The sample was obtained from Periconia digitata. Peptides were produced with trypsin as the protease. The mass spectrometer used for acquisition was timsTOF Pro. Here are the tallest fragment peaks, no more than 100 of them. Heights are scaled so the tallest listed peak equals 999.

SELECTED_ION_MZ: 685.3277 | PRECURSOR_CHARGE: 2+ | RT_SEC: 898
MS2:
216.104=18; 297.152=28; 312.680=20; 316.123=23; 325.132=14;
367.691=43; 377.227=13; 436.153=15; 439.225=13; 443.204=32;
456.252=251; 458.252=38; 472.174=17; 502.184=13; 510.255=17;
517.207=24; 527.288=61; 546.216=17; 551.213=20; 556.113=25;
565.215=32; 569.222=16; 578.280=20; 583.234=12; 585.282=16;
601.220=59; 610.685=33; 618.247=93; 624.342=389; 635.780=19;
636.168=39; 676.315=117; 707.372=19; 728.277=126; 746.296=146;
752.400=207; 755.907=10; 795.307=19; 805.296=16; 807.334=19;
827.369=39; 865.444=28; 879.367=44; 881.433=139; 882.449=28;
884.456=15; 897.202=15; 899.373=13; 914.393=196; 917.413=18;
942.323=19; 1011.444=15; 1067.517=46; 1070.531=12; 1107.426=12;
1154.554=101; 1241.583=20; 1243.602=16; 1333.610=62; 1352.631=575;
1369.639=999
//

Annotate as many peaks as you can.
456.252	y4
527.288	y5 +A
624.342	y6 +P
752.400	y7 +Q
881.433	y8 +E
1067.517	y9 +W
1154.554	y10 +S
1241.583	y11 +S
618.247	b5
746.296	b6 +Q
914.393	b8 +PA
1011.444	b9 +P
439.225	y4-NH3
472.174	b4-NH3
601.220	b5-NH3
676.315	precursor-H2O 2+
1369.639	precursor
297.152	int QPA

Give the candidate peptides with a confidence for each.
QSSWEQPAPPSR (near certain)